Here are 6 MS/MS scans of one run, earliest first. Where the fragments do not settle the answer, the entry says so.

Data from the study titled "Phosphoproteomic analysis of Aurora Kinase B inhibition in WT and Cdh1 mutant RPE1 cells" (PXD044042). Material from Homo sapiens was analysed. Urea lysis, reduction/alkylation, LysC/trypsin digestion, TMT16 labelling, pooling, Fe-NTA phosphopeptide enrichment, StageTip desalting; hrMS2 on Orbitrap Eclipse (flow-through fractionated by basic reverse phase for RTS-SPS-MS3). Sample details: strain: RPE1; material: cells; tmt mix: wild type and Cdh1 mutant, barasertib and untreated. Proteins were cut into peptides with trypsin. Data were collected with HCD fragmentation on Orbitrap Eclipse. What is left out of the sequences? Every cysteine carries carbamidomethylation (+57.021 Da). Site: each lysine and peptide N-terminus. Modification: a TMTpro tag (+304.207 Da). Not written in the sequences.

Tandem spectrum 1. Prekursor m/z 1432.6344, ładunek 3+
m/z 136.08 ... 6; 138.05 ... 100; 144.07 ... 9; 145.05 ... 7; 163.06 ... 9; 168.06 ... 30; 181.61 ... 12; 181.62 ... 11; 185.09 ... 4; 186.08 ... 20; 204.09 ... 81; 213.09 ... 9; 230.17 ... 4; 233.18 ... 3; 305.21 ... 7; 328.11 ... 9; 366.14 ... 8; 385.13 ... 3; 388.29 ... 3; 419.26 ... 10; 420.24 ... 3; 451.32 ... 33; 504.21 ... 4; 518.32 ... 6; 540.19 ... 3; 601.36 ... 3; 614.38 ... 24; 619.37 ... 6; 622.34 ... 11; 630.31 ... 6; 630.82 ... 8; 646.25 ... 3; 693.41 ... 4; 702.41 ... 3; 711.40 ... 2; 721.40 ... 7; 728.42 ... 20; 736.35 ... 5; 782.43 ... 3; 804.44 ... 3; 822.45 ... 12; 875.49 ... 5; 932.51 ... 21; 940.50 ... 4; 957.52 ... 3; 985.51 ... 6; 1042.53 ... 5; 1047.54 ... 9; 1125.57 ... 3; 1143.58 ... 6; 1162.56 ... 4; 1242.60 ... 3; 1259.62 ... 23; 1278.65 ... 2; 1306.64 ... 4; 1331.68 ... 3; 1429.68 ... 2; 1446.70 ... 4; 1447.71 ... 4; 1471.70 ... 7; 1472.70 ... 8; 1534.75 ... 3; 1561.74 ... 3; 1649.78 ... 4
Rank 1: NVTYGTYLDDPDPDDGFNY[Phospho]KQMMGILMS[Phospho]RNG
Match confidence: 60%
Identified fragments:
m/z 136.08 ... 6 "imm. Y"; 138.05 ... 100 "none"; 144.07 ... 9 "none"; 145.05 ... 7 "none"; 163.06 ... 9 "none"; 168.06 ... 30 "none"; 181.61 ... 12 "none"; 181.62 ... 11 "none"; 185.09 ... 4 "none"; 186.08 ... 20 "none"; 204.09 ... 81 "none"; 213.09 ... 9 "none"; 230.17 ... 4 "none"; 233.18 ... 3 "none"; 305.21 ... 7 "intact tag"; 328.11 ... 9 "none"; 366.14 ... 8 "none"; 385.13 ... 3 "none"; 388.29 ... 3 "none"; 419.26 ... 10 "b1"; 420.24 ... 3 "none"; 451.32 ... 33 "none"; 504.21 ... 4 "none"; 518.32 ... 6 "b2"; 540.19 ... 3 "none"; 601.36 ... 3 "b3-18"; 614.38 ... 24 "none"; 619.37 ... 6 "b3"; 622.34 ... 11 "none"; 630.31 ... 6 "none"; 630.82 ... 8 "none"; 646.25 ... 3 "none"; 693.41 ... 4 "none"; 702.41 ... 3 "none"; 711.40 ... 2 "none"; 721.40 ... 7 "none"; 728.42 ... 20 "none"; 736.35 ... 5 "none"; 782.43 ... 3 "b4"; 804.44 ... 3 "none"; 822.45 ... 12 "none"; 875.49 ... 5 "none"; 932.51 ... 21 "none"; 940.50 ... 4 "b6"; 957.52 ... 3 "none"; 985.51 ... 6 "none"; 1042.53 ... 5 "none"; 1047.54 ... 9 "none"; 1125.57 ... 3 "none"; 1143.58 ... 6 "none"; 1162.56 ... 4 "none"; 1242.60 ... 3 "none"; 1259.62 ... 23 "none"; 1278.65 ... 2 "none"; 1306.64 ... 4 "none"; 1331.68 ... 3 "b9"; 1429.68 ... 2 "b10-17"; 1446.70 ... 4 "b10"; 1447.71 ... 4 "b10+i"; 1471.70 ... 7 "none"; 1472.70 ... 8 "none"; 1534.75 ... 3 "none"; 1561.74 ... 3 "none"; 1649.78 ... 4 "none"

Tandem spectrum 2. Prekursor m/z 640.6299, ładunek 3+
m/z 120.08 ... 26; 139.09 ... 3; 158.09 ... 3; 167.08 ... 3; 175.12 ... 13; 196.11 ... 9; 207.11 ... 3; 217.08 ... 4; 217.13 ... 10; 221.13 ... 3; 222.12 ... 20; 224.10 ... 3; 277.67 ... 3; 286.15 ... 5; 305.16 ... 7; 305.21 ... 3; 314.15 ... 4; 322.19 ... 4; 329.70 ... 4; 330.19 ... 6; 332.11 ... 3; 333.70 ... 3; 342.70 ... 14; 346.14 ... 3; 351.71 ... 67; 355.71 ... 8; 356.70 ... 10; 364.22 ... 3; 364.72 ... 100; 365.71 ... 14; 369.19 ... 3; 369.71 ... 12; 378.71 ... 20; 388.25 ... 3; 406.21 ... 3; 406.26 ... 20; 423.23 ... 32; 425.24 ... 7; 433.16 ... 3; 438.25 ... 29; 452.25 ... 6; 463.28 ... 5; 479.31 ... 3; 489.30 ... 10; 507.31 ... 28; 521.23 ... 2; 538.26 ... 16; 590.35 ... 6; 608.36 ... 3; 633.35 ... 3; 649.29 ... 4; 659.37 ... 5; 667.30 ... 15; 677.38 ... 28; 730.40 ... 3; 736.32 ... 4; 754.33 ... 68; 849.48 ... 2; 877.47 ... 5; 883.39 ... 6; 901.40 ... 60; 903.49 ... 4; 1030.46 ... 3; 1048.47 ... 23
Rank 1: TTTS[Phospho]PFFSEDTFR
Match confidence: 98%
Elemental formula: C77[13C]7H124N17[15N]2O30P; Calculated mass: 1918.8675 Da; Error: +0.2 ppm; Protein: Zinc finger protein 827 (ZNF827, Q17R98)
Identified fragments:
m/z 120.08 ... 26 "imm. F"; 139.09 ... 3 "none"; 158.09 ... 3 "y1-17"; 167.08 ... 3 "none"; 175.12 ... 13 "y1"; 196.11 ... 9 "none"; 207.11 ... 3 "none"; 217.08 ... 4 "int(SE)"; 217.13 ... 10 "none"; 221.13 ... 3 "none"; 222.12 ... 20 "none"; 224.10 ... 3 "none"; 277.67 ... 3 "none"; 286.15 ... 5 "none"; 305.16 ... 7 "y2-17"; 305.21 ... 3 "intact tag"; 314.15 ... 4 "none"; 322.19 ... 4 "y2"; 329.70 ... 4 "none"; 330.19 ... 6 "none"; 332.11 ... 3 "int(SED)"; 333.70 ... 3 "none"; 342.70 ... 14 "none"; 346.14 ... 3 "none"; 351.71 ... 67 "none"; 355.71 ... 8 "none"; 356.70 ... 10 "none"; 364.22 ... 3 "none"; 364.72 ... 100 "none"; 365.71 ... 14 "none"; 369.19 ... 3 "none"; 369.71 ... 12 "none"; 378.71 ... 20 "none"; 388.25 ... 3 "none"; 406.21 ... 3 "y3-17"; 406.26 ... 20 "b1"; 423.23 ... 32 "y3"; 425.24 ... 7 "none"; 433.16 ... 3 "int(SEDT)"; 438.25 ... 29 "none"; 452.25 ... 6 "none"; 463.28 ... 5 "none"; 479.31 ... 3 "a2"; 489.30 ... 10 "b2-18"; 507.31 ... 28 "b2"; 521.23 ... 2 "y4-17"; 538.26 ... 16 "y4"; 590.35 ... 6 "b3-18"; 608.36 ... 3 "b3"; 633.35 ... 3 "none"; 649.29 ... 4 "y5-18"; 659.37 ... 5 "none"; 667.30 ... 15 "y5"; 677.38 ... 28 "b4-98"; 730.40 ... 3 "none"; 736.32 ... 4 "y6-18"; 754.33 ... 68 "y6"; 849.48 ... 2 "none"; 877.47 ... 5 "none"; 883.39 ... 6 "y7-18"; 901.40 ... 60 "y7"; 903.49 ... 4 "none"; 1030.46 ... 3 "y8-18"; 1048.47 ... 23 "y8"

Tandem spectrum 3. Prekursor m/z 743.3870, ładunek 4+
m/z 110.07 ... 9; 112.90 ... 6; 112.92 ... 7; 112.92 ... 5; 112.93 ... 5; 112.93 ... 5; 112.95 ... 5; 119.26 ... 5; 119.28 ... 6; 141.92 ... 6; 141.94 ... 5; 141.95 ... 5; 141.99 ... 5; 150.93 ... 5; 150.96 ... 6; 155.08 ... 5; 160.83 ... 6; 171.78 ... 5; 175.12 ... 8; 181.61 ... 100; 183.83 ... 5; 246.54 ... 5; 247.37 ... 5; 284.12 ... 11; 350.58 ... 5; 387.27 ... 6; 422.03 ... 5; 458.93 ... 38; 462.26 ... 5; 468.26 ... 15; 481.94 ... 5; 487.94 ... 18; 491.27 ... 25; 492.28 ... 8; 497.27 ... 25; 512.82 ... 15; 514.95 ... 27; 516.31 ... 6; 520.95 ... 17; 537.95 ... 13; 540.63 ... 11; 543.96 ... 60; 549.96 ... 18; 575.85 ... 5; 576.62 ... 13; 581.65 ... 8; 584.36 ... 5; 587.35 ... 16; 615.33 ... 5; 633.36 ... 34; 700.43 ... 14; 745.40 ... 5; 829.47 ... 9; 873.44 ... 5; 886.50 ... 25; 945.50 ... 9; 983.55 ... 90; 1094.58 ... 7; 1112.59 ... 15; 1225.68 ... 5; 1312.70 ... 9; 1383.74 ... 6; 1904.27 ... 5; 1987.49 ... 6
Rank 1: TWKGS[Phospho]DHSASLEPGELAELVR
Match confidence: 85%
Other candidates: T[Phospho]WKGSDHSASLEPGELAELVR, probability 10%
Localization is not certain.
Elemental formula: C115[13C]14H207N30[15N]4O43P; Calculated mass: 2969.5145 Da; Error: +1.5 ppm; Protein: N-acetylneuraminate-9-phosphate synthase (NANS, Q9NR45)
Identified fragments for the leading candidate:
m/z 110.07 ... 9 "imm. H"; 112.90 ... 6 "none"; 112.92 ... 7 "none"; 112.92 ... 5 "none"; 112.93 ... 5 "none"; 112.93 ... 5 "none"; 112.95 ... 5 "none"; 119.26 ... 5 "none"; 119.28 ... 6 "none"; 141.92 ... 6 "none"; 141.94 ... 5 "none"; 141.95 ... 5 "none"; 141.99 ... 5 "none"; 150.93 ... 5 "none"; 150.96 ... 6 "none"; 155.08 ... 5 "none"; 160.83 ... 6 "none"; 171.78 ... 5 "none"; 175.12 ... 8 "y1"; 181.61 ... 100 "none"; 183.83 ... 5 "none"; 246.54 ... 5 "none"; 247.37 ... 5 "none"; 284.12 ... 11 "int(EPG)"; 350.58 ... 5 "none"; 387.27 ... 6 "y3"; 422.03 ... 5 "none"; 458.93 ... 38 "none"; 462.26 ... 5 "none"; 468.26 ... 15 "none"; 481.94 ... 5 "none"; 487.94 ... 18 "none"; 491.27 ... 25 "none"; 492.28 ... 8 "y9(2+)"; 497.27 ... 25 "none"; 512.82 ... 15 "b3(2+)"; 514.95 ... 27 "none"; 516.31 ... 6 "y4"; 520.95 ... 17 "none"; 537.95 ... 13 "none"; 540.63 ... 11 "none"; 543.96 ... 60 "none"; 549.96 ... 18 "none"; 575.85 ... 5 "b5-98(2+)"; 576.62 ... 13 "none"; 581.65 ... 8 "none"; 584.36 ... 5 "none"; 587.35 ... 16 "y5"; 615.33 ... 5 "none"; 633.36 ... 34 "b6-98(2+)"; 700.43 ... 14 "y6"; 745.40 ... 5 "b8-98(2+)"; 829.47 ... 9 "y7"; 873.44 ... 5 "none"; 886.50 ... 25 "y8"; 945.50 ... 9 "b12-98(2+)"; 983.55 ... 90 "y9"; 1094.58 ... 7 "y10-18"; 1112.59 ... 15 "y10"; 1225.68 ... 5 "y11"; 1312.70 ... 9 "y12"; 1383.74 ... 6 "y13"; 1904.27 ... 5 "none"; 1987.49 ... 6 "none"

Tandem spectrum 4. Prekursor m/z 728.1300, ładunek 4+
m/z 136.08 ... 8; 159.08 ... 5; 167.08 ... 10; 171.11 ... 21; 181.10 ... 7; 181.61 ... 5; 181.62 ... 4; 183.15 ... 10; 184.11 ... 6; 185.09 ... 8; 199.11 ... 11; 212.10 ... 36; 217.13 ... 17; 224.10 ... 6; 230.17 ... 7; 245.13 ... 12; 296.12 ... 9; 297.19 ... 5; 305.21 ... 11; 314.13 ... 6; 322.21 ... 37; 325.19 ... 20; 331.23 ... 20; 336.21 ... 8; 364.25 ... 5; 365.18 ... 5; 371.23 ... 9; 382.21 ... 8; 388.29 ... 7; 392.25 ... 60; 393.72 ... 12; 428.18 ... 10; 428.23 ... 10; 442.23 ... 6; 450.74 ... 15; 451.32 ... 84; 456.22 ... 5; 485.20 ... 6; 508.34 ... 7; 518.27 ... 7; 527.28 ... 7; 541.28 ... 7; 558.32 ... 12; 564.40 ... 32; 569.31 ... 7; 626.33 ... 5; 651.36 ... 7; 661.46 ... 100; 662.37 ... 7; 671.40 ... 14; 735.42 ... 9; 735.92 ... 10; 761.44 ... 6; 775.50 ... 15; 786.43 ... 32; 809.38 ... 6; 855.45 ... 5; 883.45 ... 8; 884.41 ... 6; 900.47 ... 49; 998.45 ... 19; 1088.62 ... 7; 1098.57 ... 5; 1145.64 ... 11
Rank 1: SPS[Phospho]LDNPTPFPNLGPSENPLK
Match confidence: 95%
Elemental formula: C115[13C]14H204N27[15N]4O42P; Calculated mass: 2908.4869 Da; Error: +1.4 ppm; Protein: Interferon regulatory factor 3 (IRF3, Q14653)
Identified fragments:
m/z 136.08 ... 8 "none"; 159.08 ... 5 "none"; 167.08 ... 10 "int(PS-18)"; 171.11 ... 21 "int(LG)"; 181.10 ... 7 "int(PT-18)"; 181.61 ... 5 "none"; 181.62 ... 4 "none"; 183.15 ... 10 "none"; 184.11 ... 6 "int(NP-28)"; 185.09 ... 8 "int(PS)"; 199.11 ... 11 "int(PT)"; 212.10 ... 36 "int(NP)"; 217.13 ... 17 "int(PF-28)"; 224.10 ... 6 "none"; 230.17 ... 7 "none"; 245.13 ... 12 "int(PF)"; 296.12 ... 9 "int(PSE-18)"; 297.19 ... 5 "none"; 305.21 ... 11 "intact tag"; 314.13 ... 6 "int(PSE)"; 322.21 ... 37 "none"; 325.19 ... 20 "int(PNL)"; 331.23 ... 20 "y3(2+)"; 336.21 ... 8 "none"; 364.25 ... 5 "a1"; 365.18 ... 5 "none"; 371.23 ... 9 "none"; 382.21 ... 8 "int(PNLG)"; 388.29 ... 7 "none"; 392.25 ... 60 "b1"; 393.72 ... 12 "none"; 428.18 ... 10 "int(DNPT)"; 428.23 ... 10 "none"; 442.23 ... 6 "none"; 450.74 ... 15 "none"; 451.32 ... 84 "y1"; 456.22 ... 5 "int(PFPN)"; 485.20 ... 6 "none"; 508.34 ... 7 "none"; 518.27 ... 7 "none"; 527.28 ... 7 "none"; 541.28 ... 7 "none"; 558.32 ... 12 "b3-98"; 564.40 ... 32 "y2"; 569.31 ... 7 "int(PFPNL)"; 626.33 ... 5 "int(PFPNLG)"; 651.36 ... 7 "none"; 661.46 ... 100 "y3"; 662.37 ... 7 "none"; 671.40 ... 14 "b4-98"; 735.42 ... 9 "y11(2+)"; 735.92 ... 10 "y11(2+)+i"; 761.44 ... 6 "none"; 775.50 ... 15 "y4"; 786.43 ... 32 "b5-98"; 809.38 ... 6 "none"; 855.45 ... 5 "none"; 883.45 ... 8 "none"; 884.41 ... 6 "b5"; 900.47 ... 49 "b6-98"; 998.45 ... 19 "b6"; 1088.62 ... 7 "y7"; 1098.57 ... 5 "b8-98"; 1145.64 ... 11 "y8"

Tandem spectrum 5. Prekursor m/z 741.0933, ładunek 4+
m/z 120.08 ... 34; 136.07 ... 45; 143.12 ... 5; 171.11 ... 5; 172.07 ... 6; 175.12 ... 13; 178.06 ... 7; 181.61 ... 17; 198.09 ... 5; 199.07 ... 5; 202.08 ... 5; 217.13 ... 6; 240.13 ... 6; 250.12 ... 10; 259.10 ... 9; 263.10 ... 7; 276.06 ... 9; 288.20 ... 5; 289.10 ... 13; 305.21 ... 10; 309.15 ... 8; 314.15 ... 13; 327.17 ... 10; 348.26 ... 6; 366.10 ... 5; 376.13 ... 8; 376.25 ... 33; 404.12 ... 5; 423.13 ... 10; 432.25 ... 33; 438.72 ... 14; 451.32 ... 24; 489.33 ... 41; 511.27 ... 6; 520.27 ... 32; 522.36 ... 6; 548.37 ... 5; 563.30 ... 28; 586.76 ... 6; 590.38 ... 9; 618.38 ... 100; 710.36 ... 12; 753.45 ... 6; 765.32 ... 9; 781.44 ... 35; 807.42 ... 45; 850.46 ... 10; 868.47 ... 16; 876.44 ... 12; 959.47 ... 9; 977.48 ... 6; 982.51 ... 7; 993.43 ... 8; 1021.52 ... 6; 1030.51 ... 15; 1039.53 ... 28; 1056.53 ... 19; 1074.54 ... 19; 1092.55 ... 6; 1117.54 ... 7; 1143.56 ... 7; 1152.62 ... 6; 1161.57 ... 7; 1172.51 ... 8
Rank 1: ALEYSNGIFDCQSPTS[Phospho]PFMGSLR
Match confidence: 99%
Elemental formula: C120[13C]7H195N30[15N]2O43PS2; Calculated mass: 2960.3410 Da; Error: +1.0 ppm; Protein: Liprin-beta-1 (PPFIBP1, Q86W92)
Identified fragments:
m/z 120.08 ... 34 "imm. F"; 136.07 ... 45 "imm. Y"; 143.12 ... 5 "int(GI-28)"; 171.11 ... 5 "int(GI)"; 172.07 ... 6 "int(NG)"; 175.12 ... 13 "y1"; 178.06 ... 7 "none"; 181.61 ... 17 "none"; 198.09 ... 5 "none"; 199.07 ... 5 "none"; 202.08 ... 5 "int(SN)"; 217.13 ... 6 "none"; 240.13 ... 6 "none"; 250.12 ... 10 "none"; 259.10 ... 9 "int(SNG)"; 263.10 ... 7 "int(FD)"; 276.06 ... 9 "int(DC)"; 288.20 ... 5 "y2"; 289.10 ... 13 "int(CQ)"; 305.21 ... 10 "intact tag"; 309.15 ... 8 "none"; 314.15 ... 13 "none"; 327.17 ... 10 "none"; 348.26 ... 6 "a1"; 366.10 ... 5 "int(PTS[Phospho])"; 376.13 ... 8 "int(CQS)"; 376.25 ... 33 "b1"; 404.12 ... 5 "int(DCQ)"; 423.13 ... 10 "int(FDC)"; 432.25 ... 33 "y4"; 438.72 ... 14 "y8-98(2+)"; 451.32 ... 24 "none"; 489.33 ... 41 "b2"; 511.27 ... 6 "none"; 520.27 ... 32 "none"; 522.36 ... 6 "none"; 548.37 ... 5 "none"; 563.30 ... 28 "y5"; 586.76 ... 6 "y10(2+)"; 590.38 ... 9 "a3"; 618.38 ... 100 "b3"; 710.36 ... 12 "y6"; 753.45 ... 6 "a4"; 765.32 ... 9 "y13-18(2+)"; 781.44 ... 35 "b4"; 807.42 ... 45 "y7"; 850.46 ... 10 "b5-18"; 868.47 ... 16 "b5"; 876.44 ... 12 "y8-98"; 959.47 ... 9 "none"; 977.48 ... 6 "y9-98"; 982.51 ... 7 "b6"; 993.43 ... 8 "none"; 1021.52 ... 6 "b7-18"; 1030.51 ... 15 "none"; 1039.53 ... 28 "b7"; 1056.53 ... 19 "none"; 1074.54 ... 19 "y10-98"; 1092.55 ... 6 "none"; 1117.54 ... 7 "none"; 1143.56 ... 7 "none"; 1152.62 ... 6 "b8"; 1161.57 ... 7 "y11-98"; 1172.51 ... 8 "y10"

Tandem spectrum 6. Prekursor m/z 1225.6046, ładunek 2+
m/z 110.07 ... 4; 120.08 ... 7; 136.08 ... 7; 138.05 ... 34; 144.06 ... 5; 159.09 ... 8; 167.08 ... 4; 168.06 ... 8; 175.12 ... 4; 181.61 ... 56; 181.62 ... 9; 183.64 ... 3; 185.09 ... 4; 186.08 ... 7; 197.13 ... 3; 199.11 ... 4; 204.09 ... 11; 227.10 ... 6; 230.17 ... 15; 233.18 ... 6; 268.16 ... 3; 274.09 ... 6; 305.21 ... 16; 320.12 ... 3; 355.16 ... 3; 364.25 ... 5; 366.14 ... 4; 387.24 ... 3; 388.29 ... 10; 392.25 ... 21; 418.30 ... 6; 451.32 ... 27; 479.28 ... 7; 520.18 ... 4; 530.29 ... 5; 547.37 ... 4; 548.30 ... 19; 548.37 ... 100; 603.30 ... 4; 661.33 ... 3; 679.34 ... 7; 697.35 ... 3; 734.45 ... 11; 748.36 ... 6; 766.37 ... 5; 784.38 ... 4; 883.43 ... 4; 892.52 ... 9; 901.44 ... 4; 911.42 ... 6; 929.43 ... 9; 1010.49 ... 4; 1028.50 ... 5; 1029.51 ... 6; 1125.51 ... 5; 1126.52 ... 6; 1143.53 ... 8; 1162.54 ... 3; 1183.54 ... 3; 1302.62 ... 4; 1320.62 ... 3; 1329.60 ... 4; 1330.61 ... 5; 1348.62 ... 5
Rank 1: SSSMS[Phospho]YVDGFIGTWPK
Match confidence: 90%
Other candidates: SSS[Phospho]MSYVDGFIGTWPK, probability 10%
Localization is not certain.
Elemental formula: C96[13C]14H167N20[15N]4O34PS; Calculated mass: 2449.1886 Da; Error: +2.5 ppm; Protein: Calmodulin-regulated spectrin-associated protein 2 (CAMSAP2, Q08AD1)
Identified fragments for the leading candidate:
m/z 110.07 ... 4 "none"; 120.08 ... 7 "imm. F"; 136.08 ... 7 "imm. Y"; 138.05 ... 34 "none"; 144.06 ... 5 "none"; 159.09 ... 8 "imm. W"; 167.08 ... 4 "none"; 168.06 ... 8 "none"; 175.12 ... 4 "none"; 181.61 ... 56 "none"; 181.62 ... 9 "none"; 183.64 ... 3 "none"; 185.09 ... 4 "none"; 186.08 ... 7 "none"; 197.13 ... 3 "none"; 199.11 ... 4 "none"; 204.09 ... 11 "none"; 227.10 ... 6 "none"; 230.17 ... 15 "none"; 233.18 ... 6 "none"; 268.16 ... 3 "none"; 274.09 ... 6 "none"; 305.21 ... 16 "intact tag"; 320.12 ... 3 "int(DGF)"; 355.16 ... 3 "none"; 364.25 ... 5 "a1"; 366.14 ... 4 "none"; 387.24 ... 3 "none"; 388.29 ... 10 "none"; 392.25 ... 21 "b1"; 418.30 ... 6 "none"; 451.32 ... 27 "y1"; 479.28 ... 7 "b2"; 520.18 ... 4 "none"; 530.29 ... 5 "none"; 547.37 ... 4 "none"; 548.30 ... 19 "b3-18"; 548.37 ... 100 "y2"; 603.30 ... 4 "none"; 661.33 ... 3 "none"; 679.34 ... 7 "b4-18"; 697.35 ... 3 "b4"; 734.45 ... 11 "y3"; 748.36 ... 6 "none"; 766.37 ... 5 "b5-98"; 784.38 ... 4 "none"; 883.43 ... 4 "none"; 892.52 ... 9 "y5"; 901.44 ... 4 "none"; 911.42 ... 6 "none"; 929.43 ... 9 "b6-98"; 1010.49 ... 4 "none"; 1028.50 ... 5 "b7-98"; 1029.51 ... 6 "none"; 1125.51 ... 5 "none"; 1126.52 ... 6 "none"; 1143.53 ... 8 "b8-98"; 1162.54 ... 3 "none"; 1183.54 ... 3 "none"; 1302.62 ... 4 "none"; 1320.62 ... 3 "none"; 1329.60 ... 4 "none"; 1330.61 ... 5 "none"; 1348.62 ... 5 "none"